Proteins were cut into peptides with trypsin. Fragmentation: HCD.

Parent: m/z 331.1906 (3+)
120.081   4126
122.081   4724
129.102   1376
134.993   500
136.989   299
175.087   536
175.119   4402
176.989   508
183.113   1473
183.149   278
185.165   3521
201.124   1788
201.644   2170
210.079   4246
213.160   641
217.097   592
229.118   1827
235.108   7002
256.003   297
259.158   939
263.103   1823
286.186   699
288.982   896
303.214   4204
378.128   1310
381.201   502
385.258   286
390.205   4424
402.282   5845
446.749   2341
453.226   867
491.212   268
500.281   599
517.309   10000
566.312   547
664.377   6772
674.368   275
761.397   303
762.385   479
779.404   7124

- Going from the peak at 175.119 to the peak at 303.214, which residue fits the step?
  They sit 128.095 apart, and that matches lysine (K) (residue mass 128.095).

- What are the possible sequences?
  VLDFDVKR (firm, 99%)

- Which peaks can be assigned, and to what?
  120.081 F immonium
175.119 y1
185.165 a2
201.124 int LD-CO
201.644 y3^2+
213.160 b2
229.118 int LD
235.108 int DF-CO
259.158 y4^2+
263.103 int DF
286.186 y2-NH3
303.214 y2
378.128 int DFD
381.201 y6-H2O^2+
385.258 y3-NH3
390.205 y6^2+
402.282 y3
446.749 y7^2+
491.212 int LDFD
500.281 y4-NH3
517.309 y4
664.377 y5
761.397 y6-H2O
779.404 y6

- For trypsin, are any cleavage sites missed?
  The peptide has 1, after K7.

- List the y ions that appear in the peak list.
  y1, y2, y3, y4, y5, y6 and y7.

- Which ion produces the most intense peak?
  The signal at m/z 517.309 corresponds to y4, namely the last 4 residues (DVKR), charge 1+.